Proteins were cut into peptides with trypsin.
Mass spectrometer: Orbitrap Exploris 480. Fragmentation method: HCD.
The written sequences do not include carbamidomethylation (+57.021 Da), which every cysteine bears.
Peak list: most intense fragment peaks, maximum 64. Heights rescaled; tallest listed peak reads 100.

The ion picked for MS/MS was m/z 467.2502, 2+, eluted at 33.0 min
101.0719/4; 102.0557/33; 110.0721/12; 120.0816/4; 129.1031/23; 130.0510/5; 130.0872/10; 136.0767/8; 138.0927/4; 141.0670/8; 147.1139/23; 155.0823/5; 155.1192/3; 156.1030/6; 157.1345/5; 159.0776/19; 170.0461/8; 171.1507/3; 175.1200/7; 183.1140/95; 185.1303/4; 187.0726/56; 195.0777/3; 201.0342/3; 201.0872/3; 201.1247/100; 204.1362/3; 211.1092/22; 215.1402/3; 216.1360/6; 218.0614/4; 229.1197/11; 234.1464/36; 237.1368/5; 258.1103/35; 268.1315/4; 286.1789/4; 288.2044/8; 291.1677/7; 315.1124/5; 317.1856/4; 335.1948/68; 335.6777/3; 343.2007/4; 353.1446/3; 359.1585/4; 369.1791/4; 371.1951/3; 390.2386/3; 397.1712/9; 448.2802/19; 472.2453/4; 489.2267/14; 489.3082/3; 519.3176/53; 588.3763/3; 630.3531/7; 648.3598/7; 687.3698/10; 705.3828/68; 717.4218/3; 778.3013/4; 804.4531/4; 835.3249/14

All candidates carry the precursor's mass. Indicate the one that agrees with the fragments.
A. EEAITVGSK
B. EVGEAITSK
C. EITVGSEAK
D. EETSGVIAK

B, that is, EVGEAITSK. Ion types: b and y; matched: 5 for A, 9 for B, 2 for C and 2 for D.

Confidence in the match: 99%
Peak labels:
m/z 102.0557: a1
m/z 129.1031: y1-H2O
m/z 130.0872: y1-NH3
m/z 147.1139: y1
m/z 157.1345: internal-AI-CO
m/z 159.0776: internal-GE-CO
m/z 185.1303: internal-AI
m/z 187.0726: internal-GE
m/z 201.0872: internal-EA
m/z 201.1247: a2
m/z 211.1092: b2-H2O
m/z 215.1402: internal-IT
m/z 216.1360: y2-H2O
m/z 229.1197: b2
m/z 234.1464: y2
m/z 258.1103: internal-GEA
m/z 268.1315: b3-H2O
m/z 286.1789: internal-AIT
m/z 317.1856: y3-H2O
m/z 335.1948: y3
m/z 371.1951: internal-GEAI
m/z 397.1712: b4-H2O
m/z 448.2802: y4
m/z 519.3176: y5
m/z 630.3531: y6-H2O
m/z 648.3598: y6
m/z 687.3698: y7-H2O
m/z 705.3828: y7
m/z 804.4531: y8
Likely also present: GCEVVVSGK, charge 2, m/z 467.74; its peaks: y2 204.1362, b2 218.0614, y3 291.1677, y4 390.2386, y5 489.3082, y6 588.3763, y7 717.4218